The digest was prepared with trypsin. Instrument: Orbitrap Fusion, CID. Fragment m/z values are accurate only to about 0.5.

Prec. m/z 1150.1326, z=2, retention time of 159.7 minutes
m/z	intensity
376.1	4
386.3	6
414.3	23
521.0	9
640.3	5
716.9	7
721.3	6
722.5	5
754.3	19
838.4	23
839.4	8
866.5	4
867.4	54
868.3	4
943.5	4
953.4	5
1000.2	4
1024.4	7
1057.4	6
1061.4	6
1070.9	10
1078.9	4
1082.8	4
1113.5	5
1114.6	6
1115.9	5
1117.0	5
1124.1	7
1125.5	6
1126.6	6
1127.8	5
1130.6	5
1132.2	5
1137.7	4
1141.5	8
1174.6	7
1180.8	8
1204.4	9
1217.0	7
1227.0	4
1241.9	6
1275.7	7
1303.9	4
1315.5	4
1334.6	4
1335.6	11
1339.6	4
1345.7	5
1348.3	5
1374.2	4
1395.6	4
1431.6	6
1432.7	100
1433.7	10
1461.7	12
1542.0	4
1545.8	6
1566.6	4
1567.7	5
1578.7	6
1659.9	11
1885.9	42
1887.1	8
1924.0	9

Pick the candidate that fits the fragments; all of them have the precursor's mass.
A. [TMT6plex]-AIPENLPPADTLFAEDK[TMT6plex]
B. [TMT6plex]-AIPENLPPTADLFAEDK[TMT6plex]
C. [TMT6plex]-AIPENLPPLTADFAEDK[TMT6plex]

C; [TMT6plex]-AIPENLPPLTADFAEDK[TMT6plex]. Matched b and y ions stand at 19 for A, 19 for B and 22 for C.

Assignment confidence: 0.99
Labelled peaks: y11 (1432.7), b6 (867.4), y15 (1885.9), y5 (838.4), b2 (414.3), b5 (754.3), b12 (1461.7), y13 (1659.9), y10 (1335.6), y11 iso1 (1433.7), b16 (1924.0), b9 (1174.6), b10 (1275.7), y11++ (716.9), y7 (1024.4), y12 (1545.8), a2 (386.3), y8 (1125.5), y6 (953.4), b4 (640.3), y15++ (943.5), y16++ (1000.2), b6 iso1 (868.3), y1 (376.1)